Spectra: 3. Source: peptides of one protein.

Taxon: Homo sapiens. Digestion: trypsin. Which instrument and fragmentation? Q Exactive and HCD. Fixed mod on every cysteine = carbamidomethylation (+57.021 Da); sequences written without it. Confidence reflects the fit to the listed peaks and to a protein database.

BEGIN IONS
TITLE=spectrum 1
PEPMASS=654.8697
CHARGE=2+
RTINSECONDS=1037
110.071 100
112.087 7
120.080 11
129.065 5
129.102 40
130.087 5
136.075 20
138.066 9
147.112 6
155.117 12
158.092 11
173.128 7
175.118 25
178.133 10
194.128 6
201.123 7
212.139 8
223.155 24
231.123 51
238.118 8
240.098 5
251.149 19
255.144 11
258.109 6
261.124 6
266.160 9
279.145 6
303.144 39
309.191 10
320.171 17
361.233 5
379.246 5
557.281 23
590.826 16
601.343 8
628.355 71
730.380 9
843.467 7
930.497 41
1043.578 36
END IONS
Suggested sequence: KHLSIEQLNAR 0.99
Assignments: Imm-H 110.07; y_8 930.50; y_9 1043.58; y_1 175.12; y_10^2 590.83; y_1-17 158.09; b_2 266.16; y_6 730.38; y_5 601.34; Imm-R-17 112.09; y_7 843.47; b_3 379.25; b_3-18 361.23

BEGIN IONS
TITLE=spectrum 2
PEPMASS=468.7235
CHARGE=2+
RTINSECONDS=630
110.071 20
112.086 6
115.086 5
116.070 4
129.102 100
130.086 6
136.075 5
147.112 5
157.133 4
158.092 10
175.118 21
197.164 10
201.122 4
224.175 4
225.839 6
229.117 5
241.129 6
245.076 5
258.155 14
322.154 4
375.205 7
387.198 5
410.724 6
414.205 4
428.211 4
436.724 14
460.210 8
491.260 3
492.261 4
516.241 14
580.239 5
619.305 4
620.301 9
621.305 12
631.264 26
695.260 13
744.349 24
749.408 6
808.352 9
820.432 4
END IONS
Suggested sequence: KLDEEM(+15.99)R 0.99
Assignments: y_5-64 631.26; y_6-64 744.35; y_1 175.12; y_4-64 516.24; y_2-64 258.16; prec-64^2 436.72; y_5 695.26; y_1-17 158.09; y_6 808.35; prec-17^2 460.21; Imm-R-17 112.09; y_3-64 387.20; y_4 580.24; b_2-18 224.18; y_2 322.15

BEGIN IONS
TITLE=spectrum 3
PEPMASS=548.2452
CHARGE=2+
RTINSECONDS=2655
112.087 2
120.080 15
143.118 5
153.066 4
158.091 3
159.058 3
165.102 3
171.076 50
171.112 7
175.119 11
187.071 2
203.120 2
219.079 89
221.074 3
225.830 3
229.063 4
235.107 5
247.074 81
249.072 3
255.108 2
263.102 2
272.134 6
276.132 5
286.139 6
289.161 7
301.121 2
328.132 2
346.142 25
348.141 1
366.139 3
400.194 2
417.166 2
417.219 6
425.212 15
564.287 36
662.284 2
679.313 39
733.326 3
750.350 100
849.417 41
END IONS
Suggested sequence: DMVADFQNR 0.99
Assignments: y_6 750.35; a_2 219.08; b_2 247.07; y_7 849.42; y_5 679.31; y_4 564.29; b_3 346.14; Imm-F 120.08; y_7^2 425.21; y_1 175.12; y_2 289.16; VA internal 171.11; y_2-17 272.13; y_3 417.22; VAD internal 286.14; VA-28 internal 143.12; FQ internal 276.13; DF-28 internal 235.11; b_2-18 229.06; y_1-17 158.09; y_6-17 733.33; y_3-17 400.19; y_5-17 662.28; Imm-R-17 112.09; b_3-18 328.13; DF internal 263.10; AD internal 187.07

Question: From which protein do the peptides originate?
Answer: Chromatin-remodeling ATPase INO80 (INO80, Q9ULG1).